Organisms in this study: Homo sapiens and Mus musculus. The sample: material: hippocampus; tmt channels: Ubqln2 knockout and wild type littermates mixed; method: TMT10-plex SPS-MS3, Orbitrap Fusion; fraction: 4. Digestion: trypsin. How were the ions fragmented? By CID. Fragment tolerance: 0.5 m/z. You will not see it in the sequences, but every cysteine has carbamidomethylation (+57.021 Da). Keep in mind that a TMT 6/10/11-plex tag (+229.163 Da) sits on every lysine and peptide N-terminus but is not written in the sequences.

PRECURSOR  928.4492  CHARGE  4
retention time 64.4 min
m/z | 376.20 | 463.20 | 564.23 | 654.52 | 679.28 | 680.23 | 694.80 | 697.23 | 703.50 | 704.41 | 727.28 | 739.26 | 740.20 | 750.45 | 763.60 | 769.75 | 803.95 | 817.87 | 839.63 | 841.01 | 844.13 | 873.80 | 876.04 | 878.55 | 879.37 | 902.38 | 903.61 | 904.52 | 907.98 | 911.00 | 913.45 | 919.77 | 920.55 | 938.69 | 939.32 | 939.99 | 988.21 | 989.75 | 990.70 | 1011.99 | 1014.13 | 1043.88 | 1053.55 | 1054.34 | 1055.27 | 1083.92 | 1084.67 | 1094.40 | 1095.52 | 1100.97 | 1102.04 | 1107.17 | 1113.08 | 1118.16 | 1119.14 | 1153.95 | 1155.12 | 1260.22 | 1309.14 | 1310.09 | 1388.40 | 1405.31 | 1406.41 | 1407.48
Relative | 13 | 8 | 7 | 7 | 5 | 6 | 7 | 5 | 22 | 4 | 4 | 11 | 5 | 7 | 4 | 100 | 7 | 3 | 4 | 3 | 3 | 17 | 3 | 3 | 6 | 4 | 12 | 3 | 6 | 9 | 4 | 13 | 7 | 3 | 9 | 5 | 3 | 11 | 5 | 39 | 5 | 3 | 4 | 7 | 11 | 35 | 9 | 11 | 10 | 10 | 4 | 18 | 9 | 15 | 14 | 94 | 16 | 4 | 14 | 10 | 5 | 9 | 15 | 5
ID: ATEAAPQPHEASGEAEATEQAPDVSEQADTSK - 0.99
Mods: only the fixed ones | Chemical formula: C148[13C]8H246N40[15N]2O62 | Monoisotopic mass: 3709.7597 Da | Error: +2.2 ppm | Matched intensity: 33% | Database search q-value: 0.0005 | From protein: Cell cycle and apoptosis regulator protein 2 (Ccar2, Q8VDP4) | Residues: 447-478 | Taxon: Mus musculus | Neutral mass: 3709.768 Da | Residues the ladder does not order: A1-E14, A15-E16, E19-A21, P22-V24, S25-E26
Identified fragments: 376.20: y_1, 463.20: y_2, 564.23: y_3, 679.28: y_4, 703.50: y_11++, 739.26: b_13++ or y_12++, 750.45: y_5, 878.55: y_6, 903.61: b_16++, 939.32: b_17++, 989.75: b_18++, 1053.55: y_18++, 1094.40: y_8, 1118.16: y_19++ or b_20++, 1153.95: b_21++, 1309.14: b_24++